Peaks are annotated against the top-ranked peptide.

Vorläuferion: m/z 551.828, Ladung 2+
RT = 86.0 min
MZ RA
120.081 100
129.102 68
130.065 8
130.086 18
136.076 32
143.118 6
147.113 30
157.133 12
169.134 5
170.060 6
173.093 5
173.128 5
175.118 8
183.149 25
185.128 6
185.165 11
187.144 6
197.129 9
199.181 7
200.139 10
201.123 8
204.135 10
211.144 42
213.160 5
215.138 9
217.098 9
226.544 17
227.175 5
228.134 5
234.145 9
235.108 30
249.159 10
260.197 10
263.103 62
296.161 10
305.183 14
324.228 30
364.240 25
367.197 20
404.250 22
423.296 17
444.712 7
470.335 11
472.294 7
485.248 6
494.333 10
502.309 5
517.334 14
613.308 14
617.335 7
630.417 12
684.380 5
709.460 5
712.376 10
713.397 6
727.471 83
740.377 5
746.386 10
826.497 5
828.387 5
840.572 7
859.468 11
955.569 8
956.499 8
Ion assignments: 147.113 y1; 234.145 y2; 305.183 y3; 404.250 y4; 517.334 y5; 630.417 y6; 727.471 y7; 364.240 y7++; 263.103 b2; 129.102 y1-H2O; 130.086 y1-NH3; 709.460 y7-H2O; 235.108 a2; 183.149 int(IP-CO); 185.165 int(IV-CO); 199.181 int(LI-CO); 211.144 int(IP); 213.160 int(IV); 227.175 int(LI); 324.228 int(IPL); 423.296 int(PLIV); 494.333 int(PLIVA); 120.081 F immonium
Top hit: FDIPLIVASK (near certain)
Chemical formula: C53H87N11O14; Theoretical neutral mass: 1101.6434 Da; Explained intensity: 64%; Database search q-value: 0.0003; Protein match: 2-polyprenylphenol hydroxylase-like oxidoreductase (Ferpe_0839, H9UBR2); Residues: 129-138; Taxon: Fervidobacterium pennivorans; Stretches of unproven order: F1-D2

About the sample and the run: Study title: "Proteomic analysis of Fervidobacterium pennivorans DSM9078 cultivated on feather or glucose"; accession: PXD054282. The analysed material came from Fervidobacterium pennivorans DSM 9078. Conditions of this sample: strain: DSM 9078; genome: CP003260. Protein digestion was performed with trypsin. Instrument: Orbitrap Exploris 480.